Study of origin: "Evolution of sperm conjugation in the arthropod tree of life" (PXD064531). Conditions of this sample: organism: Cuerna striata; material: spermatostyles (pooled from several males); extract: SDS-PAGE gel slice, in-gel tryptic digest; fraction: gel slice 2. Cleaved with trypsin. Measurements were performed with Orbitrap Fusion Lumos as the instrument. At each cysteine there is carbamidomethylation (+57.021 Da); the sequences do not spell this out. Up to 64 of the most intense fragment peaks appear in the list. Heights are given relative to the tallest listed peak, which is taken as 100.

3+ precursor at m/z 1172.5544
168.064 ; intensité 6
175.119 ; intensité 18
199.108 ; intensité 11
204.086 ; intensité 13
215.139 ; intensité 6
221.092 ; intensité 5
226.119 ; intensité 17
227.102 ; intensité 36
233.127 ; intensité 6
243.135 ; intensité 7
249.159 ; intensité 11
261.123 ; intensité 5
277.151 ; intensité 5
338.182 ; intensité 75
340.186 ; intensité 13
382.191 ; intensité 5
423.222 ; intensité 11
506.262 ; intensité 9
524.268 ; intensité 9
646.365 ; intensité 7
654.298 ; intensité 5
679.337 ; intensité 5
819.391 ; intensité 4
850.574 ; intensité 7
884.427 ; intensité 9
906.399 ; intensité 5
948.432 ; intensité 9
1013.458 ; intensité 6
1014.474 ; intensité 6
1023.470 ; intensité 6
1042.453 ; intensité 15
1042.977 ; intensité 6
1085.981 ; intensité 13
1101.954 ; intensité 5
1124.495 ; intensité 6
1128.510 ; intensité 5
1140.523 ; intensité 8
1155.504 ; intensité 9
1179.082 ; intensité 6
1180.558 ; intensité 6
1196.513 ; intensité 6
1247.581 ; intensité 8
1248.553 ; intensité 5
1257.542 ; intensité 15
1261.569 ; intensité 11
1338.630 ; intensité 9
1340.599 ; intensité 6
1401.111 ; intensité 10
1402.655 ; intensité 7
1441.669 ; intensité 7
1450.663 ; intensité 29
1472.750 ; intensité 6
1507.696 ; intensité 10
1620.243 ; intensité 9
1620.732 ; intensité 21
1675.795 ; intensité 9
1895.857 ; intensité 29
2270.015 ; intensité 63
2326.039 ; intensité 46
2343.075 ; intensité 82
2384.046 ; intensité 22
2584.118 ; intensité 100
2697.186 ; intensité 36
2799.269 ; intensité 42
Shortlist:
* LYPELTTIAEDVSGMPGSCRPVEEGGIGFDYR | good, 90%
Modified residues: only the fixed ones | Calculated mass: 3514.6385 Da | Mass error: +0.8 ppm | Share of listed intensity explained: 46% | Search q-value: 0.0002 | From protein: 1,4-alpha-glucan branching enzyme (g.36444, A0A1B6GZP8) | Position in protein: 397-428 | Order not fixed by the main ion series: L1-Y2, P3-L5, T7-A9, E10-D11, G14-M15, P16-R20, P21-E23, G25-F29
Marked peaks: y2 338.182 | y21 2270.015 | y26 2799.269 | y3 2+ 227.102 | y27 2+ 1450.663 | y17 1895.857 | y30 2+ 13C 1620.732 | y1 175.119 | y19 2+ 1042.453 | y23 2+ 1257.542 | y20 2+ 1085.981 | internal PEL 340.186 | a2 249.159 | y8 884.427 | y30 2+ 1620.243 | y12 1338.630 | y17 2+ 948.432 | y27-H2O 2+ 1441.669 | y25-H2O 2+ 1340.599 | y9 1013.458 | b22-NH3 2+ 1179.082 | y10-H2O 1124.495 | y23-H2O 2+ 1248.553 | b2 277.151